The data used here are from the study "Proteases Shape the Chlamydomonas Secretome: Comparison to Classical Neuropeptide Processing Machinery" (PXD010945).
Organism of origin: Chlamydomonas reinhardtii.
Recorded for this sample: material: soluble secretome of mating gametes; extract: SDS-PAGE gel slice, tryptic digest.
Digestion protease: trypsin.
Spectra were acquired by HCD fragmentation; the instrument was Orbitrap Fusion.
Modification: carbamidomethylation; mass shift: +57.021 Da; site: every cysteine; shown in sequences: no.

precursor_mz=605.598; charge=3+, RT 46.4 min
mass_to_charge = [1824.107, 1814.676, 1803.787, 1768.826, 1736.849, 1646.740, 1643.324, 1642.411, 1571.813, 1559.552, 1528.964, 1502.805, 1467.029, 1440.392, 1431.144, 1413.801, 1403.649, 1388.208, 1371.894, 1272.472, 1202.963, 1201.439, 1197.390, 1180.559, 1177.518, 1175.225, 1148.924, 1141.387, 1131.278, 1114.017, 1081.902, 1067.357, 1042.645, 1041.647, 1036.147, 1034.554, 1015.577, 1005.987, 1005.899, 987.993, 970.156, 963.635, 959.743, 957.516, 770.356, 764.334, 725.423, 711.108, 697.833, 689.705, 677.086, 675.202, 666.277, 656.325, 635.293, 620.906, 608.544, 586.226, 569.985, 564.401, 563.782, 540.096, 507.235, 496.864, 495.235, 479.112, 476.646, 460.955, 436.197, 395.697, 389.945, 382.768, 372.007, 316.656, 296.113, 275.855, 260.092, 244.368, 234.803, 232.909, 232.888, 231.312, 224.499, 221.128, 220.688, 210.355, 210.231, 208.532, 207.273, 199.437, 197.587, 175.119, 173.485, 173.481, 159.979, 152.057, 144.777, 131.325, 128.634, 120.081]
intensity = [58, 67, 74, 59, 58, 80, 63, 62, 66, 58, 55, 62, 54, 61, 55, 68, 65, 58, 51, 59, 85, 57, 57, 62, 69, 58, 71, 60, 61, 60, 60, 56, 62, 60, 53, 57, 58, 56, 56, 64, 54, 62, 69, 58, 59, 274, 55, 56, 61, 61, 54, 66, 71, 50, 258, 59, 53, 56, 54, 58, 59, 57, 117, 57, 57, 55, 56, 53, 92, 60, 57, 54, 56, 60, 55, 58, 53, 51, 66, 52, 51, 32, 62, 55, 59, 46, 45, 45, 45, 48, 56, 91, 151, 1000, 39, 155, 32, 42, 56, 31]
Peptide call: FTGM[+15.9949]NQDQIEQATCR
Probability correct: 90%
Molecular formula: C72H115N23O28S2
Monoisotopic mass: 1813.7723 Da
Explained intensity: 12%
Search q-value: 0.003
Protein: ATP-dependent Clp protease proteolytic subunit (CHLRE_06g299650v5, A8INX1)
Organism: Chlamydomonas reinhardtii
Neutral mass: 1813.772 Da
What each peak is: y1 (175.12), y3 (436.20), y4 (507.24), y5 (635.29), y6 (764.33), a2 (221.13), immonium F (120.08)